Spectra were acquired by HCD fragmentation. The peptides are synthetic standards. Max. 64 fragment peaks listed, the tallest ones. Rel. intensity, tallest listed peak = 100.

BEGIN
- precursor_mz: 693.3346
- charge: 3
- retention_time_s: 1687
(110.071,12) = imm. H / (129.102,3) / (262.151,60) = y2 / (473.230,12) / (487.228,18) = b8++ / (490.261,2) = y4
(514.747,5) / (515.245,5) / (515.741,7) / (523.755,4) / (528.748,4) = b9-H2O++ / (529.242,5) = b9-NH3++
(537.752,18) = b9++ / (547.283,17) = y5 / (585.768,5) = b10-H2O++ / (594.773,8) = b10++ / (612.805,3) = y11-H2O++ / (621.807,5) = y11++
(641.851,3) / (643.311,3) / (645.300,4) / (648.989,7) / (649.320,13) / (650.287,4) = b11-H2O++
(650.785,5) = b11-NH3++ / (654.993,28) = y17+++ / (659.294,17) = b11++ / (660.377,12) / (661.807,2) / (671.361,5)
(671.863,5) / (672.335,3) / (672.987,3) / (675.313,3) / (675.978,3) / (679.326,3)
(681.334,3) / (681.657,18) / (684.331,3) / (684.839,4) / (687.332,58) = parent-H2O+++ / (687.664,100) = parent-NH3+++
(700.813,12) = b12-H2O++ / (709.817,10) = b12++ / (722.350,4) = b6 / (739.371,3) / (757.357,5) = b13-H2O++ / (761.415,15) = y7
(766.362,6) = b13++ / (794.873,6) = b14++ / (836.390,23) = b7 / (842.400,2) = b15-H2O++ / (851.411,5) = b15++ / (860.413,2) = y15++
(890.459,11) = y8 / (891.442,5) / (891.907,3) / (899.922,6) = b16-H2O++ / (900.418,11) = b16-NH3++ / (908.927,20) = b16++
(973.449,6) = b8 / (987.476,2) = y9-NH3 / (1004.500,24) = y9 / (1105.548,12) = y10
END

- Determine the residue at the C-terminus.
  R (arginine).

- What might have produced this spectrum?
  DSRLSYNHTNETLGLDSR
Probability correct: 99%